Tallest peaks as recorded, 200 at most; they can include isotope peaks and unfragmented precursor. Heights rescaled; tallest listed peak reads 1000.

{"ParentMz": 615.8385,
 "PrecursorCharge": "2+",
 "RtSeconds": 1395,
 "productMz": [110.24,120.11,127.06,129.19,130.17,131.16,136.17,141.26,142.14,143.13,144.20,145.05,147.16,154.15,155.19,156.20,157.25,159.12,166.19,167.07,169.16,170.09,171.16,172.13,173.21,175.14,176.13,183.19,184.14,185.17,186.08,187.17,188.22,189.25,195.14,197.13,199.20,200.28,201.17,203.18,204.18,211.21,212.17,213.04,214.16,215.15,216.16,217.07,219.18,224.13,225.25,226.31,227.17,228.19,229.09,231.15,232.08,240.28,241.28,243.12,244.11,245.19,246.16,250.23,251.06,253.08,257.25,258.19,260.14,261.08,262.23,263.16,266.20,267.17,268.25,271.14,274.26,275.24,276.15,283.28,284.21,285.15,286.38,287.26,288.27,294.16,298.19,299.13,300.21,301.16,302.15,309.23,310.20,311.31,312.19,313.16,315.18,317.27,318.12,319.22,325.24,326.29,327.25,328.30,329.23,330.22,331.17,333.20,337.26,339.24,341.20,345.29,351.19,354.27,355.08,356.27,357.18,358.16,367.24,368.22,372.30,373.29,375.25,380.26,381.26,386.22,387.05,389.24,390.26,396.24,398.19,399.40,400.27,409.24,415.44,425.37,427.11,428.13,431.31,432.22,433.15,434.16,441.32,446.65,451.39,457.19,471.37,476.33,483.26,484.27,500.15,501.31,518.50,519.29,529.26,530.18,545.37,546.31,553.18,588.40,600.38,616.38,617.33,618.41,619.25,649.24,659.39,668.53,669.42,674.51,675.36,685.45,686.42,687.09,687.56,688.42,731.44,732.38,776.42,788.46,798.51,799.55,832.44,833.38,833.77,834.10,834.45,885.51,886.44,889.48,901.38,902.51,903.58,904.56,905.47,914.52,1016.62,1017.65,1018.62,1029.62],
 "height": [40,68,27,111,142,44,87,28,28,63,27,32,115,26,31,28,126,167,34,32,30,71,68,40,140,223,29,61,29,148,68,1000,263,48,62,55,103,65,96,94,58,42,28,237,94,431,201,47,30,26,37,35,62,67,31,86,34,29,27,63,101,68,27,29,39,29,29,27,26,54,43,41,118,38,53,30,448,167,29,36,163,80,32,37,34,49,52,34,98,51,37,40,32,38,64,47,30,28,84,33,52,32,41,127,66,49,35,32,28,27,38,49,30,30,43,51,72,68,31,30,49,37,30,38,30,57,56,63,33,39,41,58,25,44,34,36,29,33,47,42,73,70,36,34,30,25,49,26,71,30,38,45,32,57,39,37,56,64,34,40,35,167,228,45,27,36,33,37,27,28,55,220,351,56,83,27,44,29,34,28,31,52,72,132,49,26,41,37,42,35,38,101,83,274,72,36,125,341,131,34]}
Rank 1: TILATNVEDVR
P(correct): 0.99
Close rivals: none
Modifications: none
Mass error: +0.7 ppm
Share of listed intensity explained: 22%
Cleavages seen: 7 of 10
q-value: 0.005
Residues the ladder does not order: T1-I2, N6-E8
Labelled peaks: 157.25 [y1-H2O]; 175.14 [y1]; 187.17 [a2]; 197.13 [b2-H2O]; 215.15 [b2]; 274.26 [y2]; 300.21 [a3 or y5-H2O^2+]; 328.30 [b3]; 389.24 [y3]; 399.40 [b4]; 685.45 [a7]; 731.44 [y6]; 832.44 [y7]; 885.51 [y8-H2O]; 1016.62 [y9]

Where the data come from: Source species: Apis mellifera. The sample: material: hemocytes; extract: cell-surface tryptic shaving peptides. Proteins were cut into peptides with trypsin. Fragmentation was carried out by HCD, with Orbitrap Exploris 240 as the instrument. Fragment m/z values are accurate only to about 0.5.